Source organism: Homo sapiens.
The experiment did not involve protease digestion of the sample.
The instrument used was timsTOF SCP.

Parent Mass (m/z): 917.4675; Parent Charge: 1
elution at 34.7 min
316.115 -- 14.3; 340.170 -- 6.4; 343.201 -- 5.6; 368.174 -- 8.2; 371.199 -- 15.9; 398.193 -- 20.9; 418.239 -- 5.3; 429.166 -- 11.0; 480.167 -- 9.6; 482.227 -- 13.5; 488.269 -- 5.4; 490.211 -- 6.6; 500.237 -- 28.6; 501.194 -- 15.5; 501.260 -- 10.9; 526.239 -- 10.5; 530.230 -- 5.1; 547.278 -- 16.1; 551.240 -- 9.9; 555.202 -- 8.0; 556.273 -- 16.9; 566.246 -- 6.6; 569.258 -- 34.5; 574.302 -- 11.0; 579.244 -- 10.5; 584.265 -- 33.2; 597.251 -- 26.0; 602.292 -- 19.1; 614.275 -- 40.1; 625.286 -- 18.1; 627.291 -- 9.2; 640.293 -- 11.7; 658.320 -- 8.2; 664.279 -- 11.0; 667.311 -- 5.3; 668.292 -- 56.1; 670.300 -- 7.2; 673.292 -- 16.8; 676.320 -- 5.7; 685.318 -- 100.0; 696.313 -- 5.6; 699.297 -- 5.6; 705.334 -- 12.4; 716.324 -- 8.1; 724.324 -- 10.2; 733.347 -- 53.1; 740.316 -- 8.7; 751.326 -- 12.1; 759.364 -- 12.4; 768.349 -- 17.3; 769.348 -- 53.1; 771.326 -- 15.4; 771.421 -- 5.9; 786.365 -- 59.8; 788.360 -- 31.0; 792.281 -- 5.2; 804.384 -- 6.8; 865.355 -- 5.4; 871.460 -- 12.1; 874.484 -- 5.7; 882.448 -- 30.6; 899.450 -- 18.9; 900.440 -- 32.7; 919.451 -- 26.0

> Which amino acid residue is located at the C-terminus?
That is leucine or isoleucine (L/I).

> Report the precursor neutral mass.
916.460 Da [(m/z − 1.00728) × 1].

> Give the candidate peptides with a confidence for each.
ALGEENATL (0.98)

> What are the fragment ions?
418.239 [y4], 547.278 [y5], 676.320 [y6], 733.347 [y7], 371.199 [b4], 500.237 [b5], 614.275 [b6], 685.318 [b7], 786.365 [b8], 658.320 [y6-H2O], 716.324 [y7-NH3], 482.227 [b5-H2O], 597.251 [b6-NH3], 667.311 [b7-H2O], 668.292 [b7-NH3], 768.349 [b8-H2O], 769.348 [b8-NH3], 343.201 [a4], 899.450 [precursor-H2O], 900.440 [precursor-NH3], 316.115 [int(GEE)]

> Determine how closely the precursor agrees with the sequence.
The deviation from the calculated m/z of 917.4575 is +11.0 ppm.

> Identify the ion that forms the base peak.
m/z 685.318: b7, the first 7 residues (ALGEENA), charge 1+.